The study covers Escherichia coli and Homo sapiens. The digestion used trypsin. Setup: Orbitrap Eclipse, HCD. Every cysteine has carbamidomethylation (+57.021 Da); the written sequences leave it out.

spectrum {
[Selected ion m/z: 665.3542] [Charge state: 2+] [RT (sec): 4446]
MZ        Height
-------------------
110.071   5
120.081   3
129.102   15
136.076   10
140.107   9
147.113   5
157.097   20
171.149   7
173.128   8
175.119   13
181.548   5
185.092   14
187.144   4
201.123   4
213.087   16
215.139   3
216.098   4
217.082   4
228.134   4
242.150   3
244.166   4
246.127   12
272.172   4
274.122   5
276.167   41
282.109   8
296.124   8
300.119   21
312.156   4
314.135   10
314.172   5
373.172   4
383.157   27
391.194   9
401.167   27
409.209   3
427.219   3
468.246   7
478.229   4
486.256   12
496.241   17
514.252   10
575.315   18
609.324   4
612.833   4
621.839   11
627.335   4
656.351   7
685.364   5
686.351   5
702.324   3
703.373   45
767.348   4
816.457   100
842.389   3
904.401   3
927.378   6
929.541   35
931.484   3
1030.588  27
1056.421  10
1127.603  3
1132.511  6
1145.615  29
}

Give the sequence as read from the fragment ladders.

Neutral precursor mass: 1328.694 Da, from m/z 665.3542 at charge 2+.

The y ladder begins at 19.018 (water plus a proton) and is read from the C-terminus:
y1 175.119: +156.101 = R
y2 276.167: +101.048 = T
y3 391.194: +115.027 = D
y? 575.315: +184.121 = possibly A + L/I
y? 703.373: +128.058 = Q
y? 816.457: +113.084 = L/I
y? 929.541: +113.084 = L/I
y? 1030.588: +101.047 = T
y? 1145.615: +115.027 = D
Intact peptide (MH+) less the final y ion: 184.09 = possibly P + S

b series, N-terminal residue first, counted from a proton (1.007):
b2 185.092: +184.085 = possibly P + S
b3 300.119: +115.027 = D
b4 401.167: +101.048 = T
b5 514.252: +113.085 = L/I
b6 627.335: +113.083 = L/I

From these steps alone: (184.085 Da)DTLLQ(184.121 Da)DTR. I and L are not distinguished.

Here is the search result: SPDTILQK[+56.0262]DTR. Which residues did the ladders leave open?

SP weighs 184.085, for the gap of 184.085.
K[+56.0262] weighs 184.121, for the gap of 184.121.
Its calculated mass is 1328.694 Da, and the precursor gives 1328.694.

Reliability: probable, 90%
Ions assigned: 175.12 = y1; 276.17 = y2; 391.19 = y3; 575.32 = y4; 703.37 = y5; 816.46 = y6; 929.54 = y7; 1030.59 = y8; 1145.62 = y9; 621.84 = y10^2; 185.09 = b2; 300.12 = b3; 401.17 = b4; 514.25 = b5; 627.34 = b6; 685.36 = y5-H2O; 686.35 = y5-NH3; 1127.60 = y9-H2O; 612.83 = y10-H2O^2; 282.11 = b3-H2O; 383.16 = b4-H2O; 496.24 = b5-H2O; 609.32 = b6-H2O; 157.10 = a2; 373.17 = a4; 486.26 = a5; 656.35 = parent-H2O^2; 187.14 = int TI-CO; 213.09 = int PD; 215.14 = int TI; 217.08 = int DT; 242.15 = int LQ; 296.12 = int PDT-H2O; 314.14 = int PDT; 427.22 = int PDTI